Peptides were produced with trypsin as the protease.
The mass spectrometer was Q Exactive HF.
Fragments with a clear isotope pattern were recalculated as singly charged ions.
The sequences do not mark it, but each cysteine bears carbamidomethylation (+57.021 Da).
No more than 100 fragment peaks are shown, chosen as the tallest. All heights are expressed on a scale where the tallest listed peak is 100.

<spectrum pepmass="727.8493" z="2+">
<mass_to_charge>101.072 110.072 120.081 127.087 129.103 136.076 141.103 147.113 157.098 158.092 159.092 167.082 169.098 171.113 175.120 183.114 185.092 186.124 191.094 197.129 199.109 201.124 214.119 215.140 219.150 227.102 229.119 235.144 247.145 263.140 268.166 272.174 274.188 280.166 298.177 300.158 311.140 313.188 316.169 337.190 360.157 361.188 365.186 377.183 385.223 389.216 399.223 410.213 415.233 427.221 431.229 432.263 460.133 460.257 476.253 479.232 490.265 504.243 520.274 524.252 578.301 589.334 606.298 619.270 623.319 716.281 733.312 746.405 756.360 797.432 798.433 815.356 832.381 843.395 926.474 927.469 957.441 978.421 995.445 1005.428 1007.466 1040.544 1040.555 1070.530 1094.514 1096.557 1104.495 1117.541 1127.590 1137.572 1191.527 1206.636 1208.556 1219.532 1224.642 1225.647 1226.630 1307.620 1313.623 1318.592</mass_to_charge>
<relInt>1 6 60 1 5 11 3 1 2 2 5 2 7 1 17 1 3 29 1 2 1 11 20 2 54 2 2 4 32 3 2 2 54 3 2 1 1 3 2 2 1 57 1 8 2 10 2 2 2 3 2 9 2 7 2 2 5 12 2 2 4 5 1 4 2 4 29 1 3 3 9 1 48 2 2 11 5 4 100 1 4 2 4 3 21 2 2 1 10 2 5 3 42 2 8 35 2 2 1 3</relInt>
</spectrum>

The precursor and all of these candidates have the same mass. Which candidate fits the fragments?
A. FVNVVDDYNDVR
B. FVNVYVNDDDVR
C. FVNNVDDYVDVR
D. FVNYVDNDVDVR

B fits best. Counting the matched b and y ions gives 10 for A, 15 for B, 8 for C and 11 for D.

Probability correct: 99%
Identified fragments:
| m/z | ion |
|---|---|
| 120.081 | imm(F) |
| 136.076 | imm(Y) |
| 158.092 | y1-NH3 |
| 175.120 | y1 |
| 186.124 | internal VN-CO |
| 214.119 | internal VN |
| 219.150 | a2 |
| 235.144 | internal VY-CO |
| 247.145 | b2 |
| 263.140 | internal VY |
| 274.188 | y2 |
| 313.188 | internal VNV |
| 361.188 | b3 |
| 377.183 | internal NVY |
| 389.216 | y3 |
| 432.263 | a4 |
| 460.133 | internal NDDD |
| 460.257 | b4 |
| 476.253 | internal VNVY |
| 504.243 | y4 |
| 606.298 | b5-NH3 |
| 619.270 | y5 |
| 623.319 | b5 |
| 716.281 | y6-NH3 |
| 733.312 | y6 |
| 815.356 | y7-NH3 |
| 832.381 | y7 |
| 978.421 | y8-NH3 |
| 995.445 | y8 |
| 1094.514 | y9 |
| 1191.527 | y10-NH3 |
| 1208.556 | y10 |
| 1307.620 | y11 |